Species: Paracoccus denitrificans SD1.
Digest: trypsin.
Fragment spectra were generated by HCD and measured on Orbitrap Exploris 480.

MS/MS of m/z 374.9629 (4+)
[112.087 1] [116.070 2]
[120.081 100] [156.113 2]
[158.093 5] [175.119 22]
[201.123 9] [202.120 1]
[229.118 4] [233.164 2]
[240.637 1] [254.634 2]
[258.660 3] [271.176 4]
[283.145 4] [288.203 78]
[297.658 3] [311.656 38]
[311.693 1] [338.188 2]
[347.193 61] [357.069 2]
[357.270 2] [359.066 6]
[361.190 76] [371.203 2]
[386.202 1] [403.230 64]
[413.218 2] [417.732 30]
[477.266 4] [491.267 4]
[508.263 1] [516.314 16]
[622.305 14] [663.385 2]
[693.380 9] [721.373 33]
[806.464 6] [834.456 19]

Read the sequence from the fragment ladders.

Charge 4+ and m/z 374.9629 put the neutral mass of the precursor at 1495.822 Da.

y series, read from the C-terminus, starting from water plus a proton (19.018):
y1 175.119: +156.101 = R
y2 288.203: +113.084 = L/I
y3 403.230: +115.027 = D
y4 516.314: +113.084 = L/I
y5 663.385: +147.071 = F
From the last y ion to the whole peptide (MH+): 833.44 = unidentified residues

b series, read from the N-terminus, beginning at a proton (1.007):
b ion 371.203: +370.196 = unidentified residues
b ion 508.263: +137.060 = H
b ion 622.305: +114.042 = a gap consistent with N, or G + G
b ion 721.373: +99.068 = V
b ion 834.456: +113.083 = L/I

Reading, N- to C-terminus: (370.196 Da)H(114.042 Da)VLFLDLR (unresolved stretches are given as masses). L stands for leucine or isoleucine, which have the same mass.

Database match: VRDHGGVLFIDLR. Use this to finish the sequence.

The gap of 370.196 is VRD, calculated 370.196.
The gap of 114.042 is GG, calculated 114.043.
Calculated mass 1495.826 Da; observed 1495.822 Da.

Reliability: confident
Annotation:
ion	m/z
Imm-R-NH3	112.087
b2-NH3++	120.081
y1-NH3+	158.093
y1+	175.119
int ID-CO	201.123
y3++	202.120
int ID	229.118
b4++	254.634
y4++	258.660
y2-NH3+	271.176
b5++	283.145
y2+	288.203
b6++	311.656
b7++	361.190
b3+	371.203
y3-NH3+	386.202
y3+	403.230
b8++	417.732
b9++	491.267
b4+	508.263
y4+	516.314
b6+	622.305
y5+	663.385
a7+	693.380
b7+	721.373
a8+	806.464
b8+	834.456